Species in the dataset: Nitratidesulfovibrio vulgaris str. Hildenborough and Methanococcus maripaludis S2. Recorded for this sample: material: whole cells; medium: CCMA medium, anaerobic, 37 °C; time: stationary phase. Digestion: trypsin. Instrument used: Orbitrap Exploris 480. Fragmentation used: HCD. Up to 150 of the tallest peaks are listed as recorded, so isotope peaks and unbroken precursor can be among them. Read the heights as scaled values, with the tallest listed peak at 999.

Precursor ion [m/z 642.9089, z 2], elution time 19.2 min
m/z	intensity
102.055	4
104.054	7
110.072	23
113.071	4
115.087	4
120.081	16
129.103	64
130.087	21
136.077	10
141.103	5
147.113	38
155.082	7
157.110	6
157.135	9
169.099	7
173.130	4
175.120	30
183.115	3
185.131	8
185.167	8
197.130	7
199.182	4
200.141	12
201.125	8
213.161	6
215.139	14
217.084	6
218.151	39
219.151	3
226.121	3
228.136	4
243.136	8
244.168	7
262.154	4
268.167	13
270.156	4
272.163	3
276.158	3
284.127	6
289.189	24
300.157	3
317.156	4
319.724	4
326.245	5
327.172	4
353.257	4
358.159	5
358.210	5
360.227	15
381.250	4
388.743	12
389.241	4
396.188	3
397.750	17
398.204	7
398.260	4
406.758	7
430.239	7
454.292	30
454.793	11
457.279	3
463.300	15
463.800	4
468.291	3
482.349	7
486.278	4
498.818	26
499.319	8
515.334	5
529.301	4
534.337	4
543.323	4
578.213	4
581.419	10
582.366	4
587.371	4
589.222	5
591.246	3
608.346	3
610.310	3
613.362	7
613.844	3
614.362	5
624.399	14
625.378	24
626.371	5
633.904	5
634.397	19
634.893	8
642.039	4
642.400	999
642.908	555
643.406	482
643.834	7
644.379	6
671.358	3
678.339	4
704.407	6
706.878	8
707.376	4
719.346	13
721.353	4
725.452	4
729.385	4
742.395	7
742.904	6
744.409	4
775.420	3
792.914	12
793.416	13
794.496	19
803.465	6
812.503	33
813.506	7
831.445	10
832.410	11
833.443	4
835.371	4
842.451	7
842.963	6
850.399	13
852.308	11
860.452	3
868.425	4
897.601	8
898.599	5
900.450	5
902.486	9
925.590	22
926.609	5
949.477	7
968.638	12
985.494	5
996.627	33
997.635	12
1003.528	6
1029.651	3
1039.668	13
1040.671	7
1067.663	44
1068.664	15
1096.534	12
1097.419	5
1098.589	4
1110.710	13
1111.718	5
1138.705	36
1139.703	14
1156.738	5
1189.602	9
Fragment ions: y(1) 147.113 | y(2) 218.151 | y(3) 289.189 | y(4) 360.227 | y(8) 704.407 | y(9) 803.465 | y(11) 1029.651 | b(4) 482.349 | b(5) 581.419 | b(6)(2+) 319.724 | b(8) 812.503 | b(8)(2+) 406.758 | b(9) 925.590 | b(9)(2+) 463.300 | b(10) 996.627 | b(10)(2+) 498.818 | b(11) 1067.663 | b(11)(2+) 534.337 | b(12) 1138.705 | y(1)-18 129.103 | y(1)-17 130.087 | y(2)-18 200.141 | y(2)-17 201.125 | y(3)-17 272.163 | y(6)-17 543.323 | y(12)-18 1110.710 | b(8)-18 794.496 | b(8)-18(2+) 397.750 | b(9)-18(2+) 454.292 | a(9) 897.601 | a(10) 968.638 | a(11) 1039.668 | precursor-18(2+) 633.904 | precursor-17(2+) 634.397 | precursor(2+) 642.908 | int. LA-28 157.135 | int. LA 185.131 | int. VI-28 185.167 | int. VI 213.161 | int. VII 326.245 | b(9)-18(2+) 13C 454.793 | b(9)(2+) 13C 463.800 | b(10)(2+) 13C 499.319 | precursor-17(2+) 13C 634.893 | precursor(2+) 13C 643.406 | b(8) 13C 813.506 | a(9) 13C 898.599 | b(10) 13C 997.635 | a(11) 13C 1040.671 | b(11) 13C 1068.664 | y(12)-18 13C 1111.718 | b(12) 13C 1139.703
Candidates:
#1 RVIIVGSSLAAAK 99%
Molecular formula: C57H105N17O16
Bond coverage: 9 of 12
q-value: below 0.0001
Protein: Rhodanese-like domain protein (DVU_1368, Q72CB5)
Organism: Nitratidesulfovibrio vulgaris